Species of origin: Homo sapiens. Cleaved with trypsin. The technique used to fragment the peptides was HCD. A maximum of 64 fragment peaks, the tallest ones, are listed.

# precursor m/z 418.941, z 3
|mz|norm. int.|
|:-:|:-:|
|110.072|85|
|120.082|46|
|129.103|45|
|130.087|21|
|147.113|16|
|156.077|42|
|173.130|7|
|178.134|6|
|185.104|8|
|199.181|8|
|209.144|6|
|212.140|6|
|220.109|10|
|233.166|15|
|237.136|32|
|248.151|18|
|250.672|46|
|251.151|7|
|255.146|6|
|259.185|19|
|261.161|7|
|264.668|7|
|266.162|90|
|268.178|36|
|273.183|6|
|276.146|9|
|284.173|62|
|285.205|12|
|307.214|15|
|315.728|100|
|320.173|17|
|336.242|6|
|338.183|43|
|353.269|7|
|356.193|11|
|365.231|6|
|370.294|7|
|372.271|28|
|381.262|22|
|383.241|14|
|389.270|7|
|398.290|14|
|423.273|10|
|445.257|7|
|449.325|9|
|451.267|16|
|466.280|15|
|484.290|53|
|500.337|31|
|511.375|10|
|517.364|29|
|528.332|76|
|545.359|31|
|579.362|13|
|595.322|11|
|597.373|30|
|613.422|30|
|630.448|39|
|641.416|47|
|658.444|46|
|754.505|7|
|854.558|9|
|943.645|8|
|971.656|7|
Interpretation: KRLFLLTVHK (almost certain)
Calculated mass: 1253.7972 Da
Ions assigned:
y1 147.113
y2 284.173
y3 383.241
y4 484.290
y5 597.373
b2 285.205
b3 398.290
b4 545.359
b4^2 273.183
b5 658.444
y1-H2O 129.103
y1-NH3 130.087
y2-H2O 266.162
y3-H2O 365.231
y4-H2O 466.280
y5-H2O 579.362
b2-NH3 268.178
b3-NH3 381.262
b4-NH3 528.332
b4-NH3^2 264.668
b5-NH3 641.416
b6-NH3 754.505
b7-H2O 854.558
a3 370.294
a4 517.364
a5 630.448
int LF-CO 233.166
int VH 237.136
int LF 261.161
int TVH-H2O 320.173
int TVH 338.183
int LTVH 451.267
Imm-H 110.072
Imm-F 120.082